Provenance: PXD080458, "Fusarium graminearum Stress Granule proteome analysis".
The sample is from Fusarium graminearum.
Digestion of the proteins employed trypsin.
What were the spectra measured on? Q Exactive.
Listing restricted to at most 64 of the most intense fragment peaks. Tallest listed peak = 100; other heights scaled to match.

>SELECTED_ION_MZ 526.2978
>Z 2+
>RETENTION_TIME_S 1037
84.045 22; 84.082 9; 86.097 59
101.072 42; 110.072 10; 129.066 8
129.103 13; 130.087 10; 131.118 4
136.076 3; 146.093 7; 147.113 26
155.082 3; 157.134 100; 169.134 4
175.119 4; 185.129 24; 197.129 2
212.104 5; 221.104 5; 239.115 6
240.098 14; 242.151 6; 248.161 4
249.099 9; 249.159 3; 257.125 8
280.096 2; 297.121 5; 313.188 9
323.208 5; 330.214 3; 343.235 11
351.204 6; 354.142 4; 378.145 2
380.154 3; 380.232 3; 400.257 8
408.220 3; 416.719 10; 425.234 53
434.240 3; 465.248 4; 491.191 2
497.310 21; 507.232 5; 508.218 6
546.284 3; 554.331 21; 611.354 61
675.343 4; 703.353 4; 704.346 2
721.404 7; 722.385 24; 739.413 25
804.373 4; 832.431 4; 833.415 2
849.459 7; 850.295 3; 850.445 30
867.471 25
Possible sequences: {"AIQQGGPGPVK": "very strong"}
Monoisotopic mass: 1050.5822 Da; Bonds covered: 8 of 10; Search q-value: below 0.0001; Protein: Uncharacterized protein (FUG_LOCUS306173, A0A2H3GN09); Measured neutral mass: 1050.581 Da; Stretches of unproven order: A1-I2, P9-V10
Ion assignments: 84.045 Q-NH3 immonium; 84.082 K-NH3 immonium; 86.097 L/I immonium; 101.072 Q immonium; 129.103 y1-H2O; 130.087 y1-NH3; 147.113 y1; 155.082 internal GP; 157.134 a2; 169.134 internal PV-CO; 185.129 b2; 197.129 internal PV; 212.104 internal GGP; 242.151 internal IQ; 249.159 y5 2+; 257.125 internal QQ; 313.188 b3; 343.235 y3; 351.204 internal PGPV; 400.257 y4; 434.240 y9 2+; 497.310 y5; 554.331 y6; 611.354 y7; 722.385 y8-NH3; 739.413 y8; 850.445 y9-NH3; 867.471 y9